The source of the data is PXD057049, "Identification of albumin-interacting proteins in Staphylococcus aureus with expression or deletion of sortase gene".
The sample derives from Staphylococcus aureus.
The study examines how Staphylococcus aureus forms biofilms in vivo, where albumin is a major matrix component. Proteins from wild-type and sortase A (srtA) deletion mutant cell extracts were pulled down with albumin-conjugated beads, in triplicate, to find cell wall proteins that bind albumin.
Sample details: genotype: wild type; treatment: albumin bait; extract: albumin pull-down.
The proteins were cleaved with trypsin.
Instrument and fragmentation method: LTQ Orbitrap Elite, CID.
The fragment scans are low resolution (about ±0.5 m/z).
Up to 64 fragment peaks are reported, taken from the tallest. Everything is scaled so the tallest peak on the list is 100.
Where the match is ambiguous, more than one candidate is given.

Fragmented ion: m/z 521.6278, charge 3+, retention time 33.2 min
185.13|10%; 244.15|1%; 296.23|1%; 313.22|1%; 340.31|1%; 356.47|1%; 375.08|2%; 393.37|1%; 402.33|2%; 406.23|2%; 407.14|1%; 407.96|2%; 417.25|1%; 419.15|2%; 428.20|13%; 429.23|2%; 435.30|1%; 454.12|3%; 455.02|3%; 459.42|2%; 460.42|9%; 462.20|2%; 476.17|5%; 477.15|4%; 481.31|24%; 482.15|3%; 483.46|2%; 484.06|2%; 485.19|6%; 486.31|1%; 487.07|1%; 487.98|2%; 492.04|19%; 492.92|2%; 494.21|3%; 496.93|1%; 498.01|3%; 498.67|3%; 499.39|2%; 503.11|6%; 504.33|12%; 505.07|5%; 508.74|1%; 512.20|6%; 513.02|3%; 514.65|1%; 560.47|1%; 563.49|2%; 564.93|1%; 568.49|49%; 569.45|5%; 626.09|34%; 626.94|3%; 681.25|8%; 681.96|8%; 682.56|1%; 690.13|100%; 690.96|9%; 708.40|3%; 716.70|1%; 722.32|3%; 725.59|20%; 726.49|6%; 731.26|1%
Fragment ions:
- 185.13: b2
- 428.20: b4
- 429.23: b4 M+1
- 460.42: y11(3+)
- 492.04: b9-18(2+)
- 563.49: y4
- 568.49: y9(2+)
- 626.09: y10(2+)
- 690.13: y11(2+)
- 708.40: y5-18
- 725.59: y12(2+)
Candidate: LAQDPALKYQFLR
Assignment confidence: 0.99
Mods: none
Elemental formula: C73H115N19O19
Mass error: -0.1 ppm
Intensity explained: 60%
Backbone bonds with an ion: 5 of 12
Precursor neutral mass: 1561.862 Da